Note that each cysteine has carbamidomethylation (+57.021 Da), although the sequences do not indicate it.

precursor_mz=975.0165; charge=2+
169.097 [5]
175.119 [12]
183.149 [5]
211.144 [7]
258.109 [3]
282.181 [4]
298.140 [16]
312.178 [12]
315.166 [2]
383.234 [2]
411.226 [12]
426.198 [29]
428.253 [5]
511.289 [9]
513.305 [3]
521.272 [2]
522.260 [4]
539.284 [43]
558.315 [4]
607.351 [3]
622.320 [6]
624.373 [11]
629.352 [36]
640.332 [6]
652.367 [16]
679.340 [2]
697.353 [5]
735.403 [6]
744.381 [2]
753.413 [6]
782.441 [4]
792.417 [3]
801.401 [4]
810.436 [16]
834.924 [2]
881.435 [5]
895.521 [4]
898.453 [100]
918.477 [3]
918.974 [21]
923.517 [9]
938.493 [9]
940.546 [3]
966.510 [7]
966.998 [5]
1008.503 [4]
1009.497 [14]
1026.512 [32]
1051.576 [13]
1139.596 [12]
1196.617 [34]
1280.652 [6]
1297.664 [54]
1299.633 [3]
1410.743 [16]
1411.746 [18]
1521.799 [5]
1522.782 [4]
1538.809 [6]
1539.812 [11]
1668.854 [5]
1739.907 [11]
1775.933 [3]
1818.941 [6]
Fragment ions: 175.119 (y1 +R) | 312.178 (y2 +H) | 558.315 (y4 +FV) | 629.352 (y5 +A) | 744.381 (y6 +D) | 801.401 (y7 +G) | 898.453 (y8 +P) | 1026.512 (y9 +Q) | 1139.596 (y10 +L) | 1196.617 (y11 +G) | 1297.664 (y12 +T) | 1410.743 (y13 +I) | 918.477 (y17++) | 211.144 (b2 +IP) | 282.181 (b3 +A) | 411.226 (b4 +E) | 539.284 (b5 +Q) | 652.367 (b6 +I) | 753.413 (b7 +T) | 810.436 (b8 +G) | 923.517 (b9 +L) | 1051.576 (b10 +Q) | 1008.503 (y9-H2O) | 640.332 (y12-H2O++) | 521.272 (b5-H2O) | 522.260 (b5-NH3) | 735.403 (b7-H2O) | 183.149 (a2) | 511.289 (a5) | 624.373 (a6) | 782.441 (a8) | 895.521 (a9) | 966.510 (parent-NH3++) | 169.097 (int. PA) | 258.109 (int. EQ) | 298.140 (int. PAE) | 426.198 (int. PAEQ) | 1411.746 (y13 iso1)
What it could be:
1) IPAEQITGLQPGDAFVHR (confidence 0.99)
Modified residues: none | Formula: C87H137N25O26 | Theoretical neutral mass: 1948.0167 Da | Explained intensity: 79% | Bond coverage: 16 of 17 | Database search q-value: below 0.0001 | Measured neutral mass: 1948.018 Da | Residues whose order the peaks leave open: F15-V16

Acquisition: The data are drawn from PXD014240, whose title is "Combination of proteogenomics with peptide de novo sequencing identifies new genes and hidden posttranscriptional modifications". Taxon: Sordaria macrospora. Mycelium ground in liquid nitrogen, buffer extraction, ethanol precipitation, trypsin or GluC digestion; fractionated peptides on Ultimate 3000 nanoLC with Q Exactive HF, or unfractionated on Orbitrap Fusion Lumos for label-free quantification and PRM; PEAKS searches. Proteins were cut into peptides with trypsin.